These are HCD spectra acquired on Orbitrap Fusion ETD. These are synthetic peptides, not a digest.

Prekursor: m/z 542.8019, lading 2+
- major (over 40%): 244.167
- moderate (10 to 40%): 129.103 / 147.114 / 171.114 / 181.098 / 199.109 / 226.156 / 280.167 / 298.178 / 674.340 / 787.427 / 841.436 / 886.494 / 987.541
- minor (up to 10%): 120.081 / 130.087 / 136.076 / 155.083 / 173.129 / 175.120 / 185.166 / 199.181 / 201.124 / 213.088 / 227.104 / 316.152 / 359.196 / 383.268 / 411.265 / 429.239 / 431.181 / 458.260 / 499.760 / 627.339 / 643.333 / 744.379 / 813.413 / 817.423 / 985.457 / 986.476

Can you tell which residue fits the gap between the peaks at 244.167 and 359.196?
They sit 115.029 apart, and that matches aspartate (D) (residue mass 115.027).

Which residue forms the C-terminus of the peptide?
It is lysine (K).

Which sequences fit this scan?
1. PTVLTDVDPK | almost certain, 99%

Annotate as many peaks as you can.
244.167 is y2, 886.494 is y8, 787.427 is y7, 987.541 is y9, 280.167 is b3-H2O, 199.109 is b2, 171.114 is a2, 129.103 is y1-H2O, 298.178 is b3, 181.098 is b2-H2O, 674.340 is y6, 226.156 is y2-H2O, 147.114 is y1, 841.436 is b8, 627.339 is b6, 458.260 is y4, 411.265 is b4, 431.181 is internal TDVD, 359.196 is y3, 130.087 is y1-NH3, 429.239 is internal VLTD, 383.268 is a4, 173.129 is internal TV-CO, 201.124 is internal TV, 316.152 is internal TDV, 213.088 is internal DP

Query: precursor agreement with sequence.
Theoretical m/z 542.7979; mass error +7.4 ppm.

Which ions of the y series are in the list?
y1, y2, y3, y4, y6, y7, y8 and y9.

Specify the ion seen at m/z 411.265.
The signal at m/z 411.265 is annotated b4: the first 4 residues (PTVL), charge 1+.

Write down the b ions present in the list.
b2, b3, b4, b6 and b8.